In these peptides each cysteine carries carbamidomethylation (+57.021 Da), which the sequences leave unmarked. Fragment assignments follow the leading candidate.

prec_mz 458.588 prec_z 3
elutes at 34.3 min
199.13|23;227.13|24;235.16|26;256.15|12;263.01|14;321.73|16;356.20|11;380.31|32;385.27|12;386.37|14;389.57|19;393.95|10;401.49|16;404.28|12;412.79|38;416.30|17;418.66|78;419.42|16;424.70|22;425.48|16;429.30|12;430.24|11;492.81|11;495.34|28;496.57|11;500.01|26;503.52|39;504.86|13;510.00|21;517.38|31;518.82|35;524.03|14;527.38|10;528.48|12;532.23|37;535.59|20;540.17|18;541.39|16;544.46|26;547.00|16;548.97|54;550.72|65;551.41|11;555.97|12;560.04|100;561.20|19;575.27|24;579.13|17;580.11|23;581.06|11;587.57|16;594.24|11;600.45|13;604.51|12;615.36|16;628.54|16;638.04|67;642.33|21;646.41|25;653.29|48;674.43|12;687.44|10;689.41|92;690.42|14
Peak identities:
404.28: y3 +KEK
517.38: y4 +L
646.41: y5 +E
380.31: y6^2 +L
495.34: y8^2 +TE
560.04: y9^2 +E
638.04: y10^2 +K(fo)
256.15: b2 +VK(fo)
385.27: b3 +E
615.36: b5 +TE
429.30: b7^2 +LE
Proposed sequence: VK(fo)ETELELKEK
Reliability: moderate, 75%
Other candidates: (fo)-VKETELELKEK [very low, 15%]
Localization is not certain.
Measured neutral mass: 1372.742 Da

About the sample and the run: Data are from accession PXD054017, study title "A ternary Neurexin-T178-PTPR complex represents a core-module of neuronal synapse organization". Species in the dataset: Mus musculus and Rattus norvegicus. Sample conditions: material: brain membrane fraction; treatment: affinity purification with anti-TAFA2; method: Orbitrap Elite, CID top10. Protease: trypsin. Precursor fragmentation: CID. Fragments were measured at unit resolution, so match them within 0.5 m/z.